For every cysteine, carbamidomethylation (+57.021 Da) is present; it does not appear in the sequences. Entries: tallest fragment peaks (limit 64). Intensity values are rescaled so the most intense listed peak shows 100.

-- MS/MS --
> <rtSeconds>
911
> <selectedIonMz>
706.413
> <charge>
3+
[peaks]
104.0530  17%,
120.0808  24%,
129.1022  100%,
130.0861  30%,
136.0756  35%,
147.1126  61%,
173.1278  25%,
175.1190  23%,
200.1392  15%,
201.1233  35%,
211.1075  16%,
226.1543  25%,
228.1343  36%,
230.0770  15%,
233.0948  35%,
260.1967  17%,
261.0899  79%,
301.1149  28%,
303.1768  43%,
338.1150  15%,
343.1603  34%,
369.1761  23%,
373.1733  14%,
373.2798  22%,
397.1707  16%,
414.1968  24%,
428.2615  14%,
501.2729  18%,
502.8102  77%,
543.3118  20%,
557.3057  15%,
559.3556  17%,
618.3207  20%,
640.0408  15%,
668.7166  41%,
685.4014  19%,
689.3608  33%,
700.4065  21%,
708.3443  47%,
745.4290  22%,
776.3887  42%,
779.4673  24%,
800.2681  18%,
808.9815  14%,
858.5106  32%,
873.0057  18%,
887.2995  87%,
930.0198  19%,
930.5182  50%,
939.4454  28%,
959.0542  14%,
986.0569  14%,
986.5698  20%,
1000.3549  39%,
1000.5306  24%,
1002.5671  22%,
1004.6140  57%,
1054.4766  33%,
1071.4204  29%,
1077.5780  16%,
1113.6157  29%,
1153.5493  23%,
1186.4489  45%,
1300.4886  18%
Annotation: y1 = 147.11 | y2 = 260.20 | y3 = 373.28 | y6 = 779.47 | y8 = 1004.61 | y8(2+) = 502.81 | y9(2+) = 559.36 | y13(2+) = 808.98 | y16(2+) = 959.05 | y17(2+) = 1002.57 | y17(3+) = 668.72 | b2 = 201.12 | b4 = 373.17 | b5 = 501.27 | b9 = 1000.53 | b10 = 1113.62 | b10(2+) = 557.31 | b17(2+) = 986.06 | y1-H2O = 129.10 | y1-NH3 = 130.09 | a2 = 173.13 | precursor-H2O(3+) = 700.41 | int PKYKDL = 745.43 | Y immonium = 136.08
Proposed sequence: ISGDKKLEEIPKYKDLLK (confidence 99%)
Mods: none | Monoisotopic mass: 2116.2144 Da | Explained intensity: 39% | Backbone bonds with an ion: 10 of 17 | Protein: 26S proteasome non-ATPase regulatory subunit 12 (PSMD12, O00232) | Taxon: Homo sapiens | Precursor neutral mass: 2116.217 Da | Order taken from the database: G3-D4, K6-E9, P11-K12, Y13-D15

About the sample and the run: The sample was obtained from Homo sapiens. Protein digestion was performed with trypsin. Ions fragmented via HCD.